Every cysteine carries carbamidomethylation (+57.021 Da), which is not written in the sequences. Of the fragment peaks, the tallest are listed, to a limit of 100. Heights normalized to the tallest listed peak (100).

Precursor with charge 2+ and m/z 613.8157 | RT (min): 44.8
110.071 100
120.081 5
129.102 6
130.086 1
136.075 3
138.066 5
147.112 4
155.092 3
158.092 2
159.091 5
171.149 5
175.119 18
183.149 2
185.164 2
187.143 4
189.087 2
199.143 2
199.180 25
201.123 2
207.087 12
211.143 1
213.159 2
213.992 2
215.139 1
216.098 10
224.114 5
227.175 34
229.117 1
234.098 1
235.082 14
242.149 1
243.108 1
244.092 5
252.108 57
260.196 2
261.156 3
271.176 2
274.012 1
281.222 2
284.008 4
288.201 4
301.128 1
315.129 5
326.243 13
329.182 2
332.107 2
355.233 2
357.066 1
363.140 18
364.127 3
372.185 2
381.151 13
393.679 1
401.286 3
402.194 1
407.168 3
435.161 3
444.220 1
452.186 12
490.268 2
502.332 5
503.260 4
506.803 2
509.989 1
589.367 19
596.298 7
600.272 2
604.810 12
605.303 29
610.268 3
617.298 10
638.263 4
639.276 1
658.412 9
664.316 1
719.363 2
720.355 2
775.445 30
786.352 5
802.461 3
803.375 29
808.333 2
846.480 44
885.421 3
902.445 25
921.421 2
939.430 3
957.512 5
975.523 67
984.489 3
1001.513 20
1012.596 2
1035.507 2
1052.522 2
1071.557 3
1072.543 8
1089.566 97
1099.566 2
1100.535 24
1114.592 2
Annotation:
y1 +R 175.12
y2 +L 288.20
y3 +L 401.29
y4 +T 502.33
y5 +S 589.37
y6 +W 775.45
y7 +A 846.48
y8 +E 975.52
y9 +N 1089.57
b2 +HN 252.11
b3 +E 381.15
b4 +A 452.19
b5 +W 638.26
b8 +STL 939.43
b9 +L 1052.52
y1-NH3 158.09
y2-NH3 271.18
y8-H2O 957.51
y9-H2O 1071.56
y9-NH3 1072.54
b2-H2O 234.10
b2-NH3 235.08
b3-H2O 363.14
b3-NH3 364.13
b4-NH3 435.16
b7-H2O 808.33
b8-H2O 921.42
a2 224.11
a5 610.27
precursor-H2O 2+ 604.81
precursor-NH3 2+ 605.30
int TL-CO 187.14
int ST 189.09
int LL-CO 199.18
int TL 215.14
int NE-CO 216.10
int LL 227.18
int NE 244.09
int NEA 315.13
imm(H) 110.07
imm(W) 159.09
Sequence: HNEAWSTLLR
Conf.: 99%
Monoisotopic mass: 1225.6204 Da; Mass error: -2.9 ppm; Share of listed intensity explained: 72%; Cleavages seen: 9 of 9

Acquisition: Sample source (organism): Homo sapiens. The peptide ions were fragmented by HCD.